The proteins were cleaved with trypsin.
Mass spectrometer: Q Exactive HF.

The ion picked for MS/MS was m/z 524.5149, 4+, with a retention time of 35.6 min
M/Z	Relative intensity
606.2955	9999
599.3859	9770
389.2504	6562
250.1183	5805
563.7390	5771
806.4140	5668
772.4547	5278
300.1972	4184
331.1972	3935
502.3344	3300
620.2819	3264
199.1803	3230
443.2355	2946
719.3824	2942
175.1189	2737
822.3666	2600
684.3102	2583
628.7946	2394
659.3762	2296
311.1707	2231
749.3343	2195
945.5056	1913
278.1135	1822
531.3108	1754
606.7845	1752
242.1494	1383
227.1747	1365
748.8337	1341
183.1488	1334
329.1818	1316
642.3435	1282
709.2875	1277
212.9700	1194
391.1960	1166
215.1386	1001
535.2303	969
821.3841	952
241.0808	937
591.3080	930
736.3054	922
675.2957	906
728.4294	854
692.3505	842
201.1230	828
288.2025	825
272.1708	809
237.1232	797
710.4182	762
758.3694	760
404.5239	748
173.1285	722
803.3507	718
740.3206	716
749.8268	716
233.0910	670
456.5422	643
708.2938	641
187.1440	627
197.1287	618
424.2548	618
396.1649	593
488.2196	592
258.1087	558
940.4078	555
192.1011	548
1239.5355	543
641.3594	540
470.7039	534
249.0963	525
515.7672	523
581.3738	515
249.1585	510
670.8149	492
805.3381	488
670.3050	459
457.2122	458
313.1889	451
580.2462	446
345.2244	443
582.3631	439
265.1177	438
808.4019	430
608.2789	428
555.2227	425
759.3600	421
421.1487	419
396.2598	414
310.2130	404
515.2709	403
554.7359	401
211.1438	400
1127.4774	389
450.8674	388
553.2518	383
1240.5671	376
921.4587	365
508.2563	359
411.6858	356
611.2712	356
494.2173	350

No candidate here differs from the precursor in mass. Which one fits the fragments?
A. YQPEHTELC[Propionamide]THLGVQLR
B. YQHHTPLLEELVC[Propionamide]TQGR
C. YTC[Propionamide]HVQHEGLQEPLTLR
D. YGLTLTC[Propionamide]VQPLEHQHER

The answer is C.

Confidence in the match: 99%
Matched peaks:
175.12	y1+
288.20	y2+
389.25	y3+
502.33	y4+
599.39	y5+
300.20	y5++
728.43	y6+
265.12	b2+
675.30	b5+
803.35	b6+
940.41	b7+
470.70	b7++
535.23	b8++
563.74	b9++
620.28	b10++
684.31	b11++
456.54	b11+++
748.83	b12++
581.37	y5-H2O+
582.36	y5-NH3+
710.42	y6-H2O+
554.74	b9-H2O++
555.22	b9-NH3++
611.27	b10-H2O++
740.32	b12-NH3++
237.12	a2+
749.33	b12++ isotope
Probable co-eluting peptide: AGLSIYGNPR/2 at m/z 524.28, with b3+ 242.15, y2+ 272.17, b4+ 329.18, y4+ 443.24, y5+ 606.30, y6+ 719.38, y7+ 806.41